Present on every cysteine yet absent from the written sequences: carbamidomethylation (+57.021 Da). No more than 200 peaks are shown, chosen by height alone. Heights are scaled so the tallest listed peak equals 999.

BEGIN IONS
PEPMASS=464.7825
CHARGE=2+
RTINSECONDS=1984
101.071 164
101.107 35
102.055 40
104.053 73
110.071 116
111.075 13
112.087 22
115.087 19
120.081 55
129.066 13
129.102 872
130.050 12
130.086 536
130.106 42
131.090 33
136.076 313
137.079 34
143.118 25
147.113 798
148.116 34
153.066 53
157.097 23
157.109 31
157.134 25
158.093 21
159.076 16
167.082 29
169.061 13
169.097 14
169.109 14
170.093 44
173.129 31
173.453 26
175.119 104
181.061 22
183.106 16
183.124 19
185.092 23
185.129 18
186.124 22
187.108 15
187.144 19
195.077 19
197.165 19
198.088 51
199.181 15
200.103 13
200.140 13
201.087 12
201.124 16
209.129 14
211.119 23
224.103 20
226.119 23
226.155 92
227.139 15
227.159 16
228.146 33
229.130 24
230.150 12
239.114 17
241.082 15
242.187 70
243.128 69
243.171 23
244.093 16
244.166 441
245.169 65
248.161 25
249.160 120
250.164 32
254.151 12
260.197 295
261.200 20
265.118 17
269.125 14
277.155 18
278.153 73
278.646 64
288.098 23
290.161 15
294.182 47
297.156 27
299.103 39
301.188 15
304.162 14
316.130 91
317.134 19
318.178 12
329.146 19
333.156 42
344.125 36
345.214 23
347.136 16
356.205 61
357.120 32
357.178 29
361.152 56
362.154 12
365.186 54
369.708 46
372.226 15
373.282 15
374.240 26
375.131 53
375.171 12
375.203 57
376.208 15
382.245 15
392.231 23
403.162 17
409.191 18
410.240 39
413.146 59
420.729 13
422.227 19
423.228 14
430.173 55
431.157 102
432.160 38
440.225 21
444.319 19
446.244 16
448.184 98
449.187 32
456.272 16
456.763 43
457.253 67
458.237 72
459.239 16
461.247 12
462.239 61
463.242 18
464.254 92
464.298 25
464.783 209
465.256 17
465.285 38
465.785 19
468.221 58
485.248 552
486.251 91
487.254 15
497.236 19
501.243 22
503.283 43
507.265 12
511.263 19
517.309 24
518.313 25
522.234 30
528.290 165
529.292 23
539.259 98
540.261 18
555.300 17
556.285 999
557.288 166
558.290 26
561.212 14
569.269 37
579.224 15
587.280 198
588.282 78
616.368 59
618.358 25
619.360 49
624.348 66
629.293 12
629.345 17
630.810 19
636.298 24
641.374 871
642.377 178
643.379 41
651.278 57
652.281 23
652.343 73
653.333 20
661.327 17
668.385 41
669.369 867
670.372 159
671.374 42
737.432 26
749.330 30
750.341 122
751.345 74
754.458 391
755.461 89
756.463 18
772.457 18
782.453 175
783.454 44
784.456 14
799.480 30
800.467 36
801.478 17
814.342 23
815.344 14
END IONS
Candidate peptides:
1. RAQEAILK - 0.99
Modified residues: none; Monoisotopic mass: 927.5502 Da; Precursor mass error: +0.3 ppm; Explained intensity: 62%; Bonds covered: 7 of 7; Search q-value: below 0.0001; Source protein: ABC transporter, ATP-binding protein (rbsA, D5RDK3); Species: Fusobacterium nucleatum; Neutral mass: 927.550 Da; Order taken from the database: none
Explained peaks: 556.285 b5 | 129.102 y1-H2O | 641.374 a6 | 669.369 b6 | 147.113 y1 | 485.248 b4 | 130.086 y1-NH3 | 754.458 a7 | 260.197 y2 | 464.783 parent 2+ | 642.377 a6 isotope | 782.453 b7 | 557.288 b5 isotope | 528.290 a5 | 101.071 Q immonium | 670.372 b6 isotope | 539.259 b5-NH3 | 486.251 b4 isotope | 755.461 a7 isotope | 652.343 b6-NH3 | 242.187 y2-H2O | 243.128 b4 2+ | 457.253 a4 | 278.646 b5 2+ | 356.205 b3 | 468.221 b4-NH3 | 783.454 b7 isotope | 671.374 b6 2nd isotope | 130.106 y1-H2O isotope | 643.379 a6 2nd isotope | 102.055 E immonium | 465.285 parent 2+ isotope | 101.107 K immonium | 148.116 y1 isotope | 131.090 y1-NH3 isotope | 228.146 b2 | 558.290 b5 2nd isotope | 157.134 internal AI-CO | 211.119 b2-NH3 | 243.171 y2-NH3 | 529.292 a5 isotope | 112.087 R-NH3 immonium | 261.200 y2 isotope | 444.319 y4 | 329.146 internal AQE | 465.785 parent 2+ 2nd isotope | 772.457 y7 | 540.261 b5-NH3 isotope | 185.129 internal AI | 756.463 a7 2nd isotope | 456.272 parent-NH3 2+ | 373.282 y3 | 487.254 b4 2nd isotope | 784.456 b7 2nd isotope | 200.103 internal AQ | 201.087 internal EA

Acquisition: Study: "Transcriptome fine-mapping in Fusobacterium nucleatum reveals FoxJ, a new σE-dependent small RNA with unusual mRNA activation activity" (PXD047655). The sample was obtained from Fusobacterium nucleatum subsp. nucleatum ATCC 23726. Experimental condition: strain: ATCC 23726; material: cells; genome: NZ_CP028109.1. The enzyme used for digestion was trypsin. Fragmentation by HCD; spectra measured on Orbitrap Fusion.